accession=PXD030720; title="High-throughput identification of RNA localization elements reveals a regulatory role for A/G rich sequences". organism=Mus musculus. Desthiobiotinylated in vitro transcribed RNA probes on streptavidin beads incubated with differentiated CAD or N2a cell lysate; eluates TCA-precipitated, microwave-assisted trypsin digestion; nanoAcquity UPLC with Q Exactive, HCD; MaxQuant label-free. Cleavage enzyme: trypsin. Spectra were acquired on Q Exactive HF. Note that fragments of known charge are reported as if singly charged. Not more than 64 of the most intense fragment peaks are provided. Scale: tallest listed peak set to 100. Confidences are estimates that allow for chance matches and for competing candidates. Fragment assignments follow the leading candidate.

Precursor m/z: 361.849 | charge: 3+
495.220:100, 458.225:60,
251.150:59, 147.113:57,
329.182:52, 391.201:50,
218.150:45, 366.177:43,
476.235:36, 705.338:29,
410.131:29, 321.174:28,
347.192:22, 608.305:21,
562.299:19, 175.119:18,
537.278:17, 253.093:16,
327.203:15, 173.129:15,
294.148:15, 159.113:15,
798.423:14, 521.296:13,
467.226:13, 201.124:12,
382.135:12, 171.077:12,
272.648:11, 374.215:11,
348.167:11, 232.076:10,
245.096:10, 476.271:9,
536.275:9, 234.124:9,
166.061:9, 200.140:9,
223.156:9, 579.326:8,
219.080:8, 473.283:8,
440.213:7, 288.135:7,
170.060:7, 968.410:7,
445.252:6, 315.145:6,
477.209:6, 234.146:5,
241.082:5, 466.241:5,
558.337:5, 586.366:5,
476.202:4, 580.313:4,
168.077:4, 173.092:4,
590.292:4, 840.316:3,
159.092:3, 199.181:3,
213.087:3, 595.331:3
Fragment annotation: {"y1": 147.113, "y2": 218.150, "y3": 347.192, "y4": 476.235, "b2": 251.150, "b3": 366.177, "b4": 495.220, "b5": 608.305, "y2-18": 200.140, "y2-17": 201.124, "y3-18": 329.182, "y4-18": 458.225, "b3-18": 348.167, "b4-18": 477.209, "b5-18": 590.292, "a2": 223.156, "a4": 467.226, "a5": 580.313, "internal HD": 253.093, "internal HDE": 382.135}
Possible identities:
  LHDELEEAK (0.99)
Mods: none | Matched intensity: 55% | Cleavages seen: 7 of 8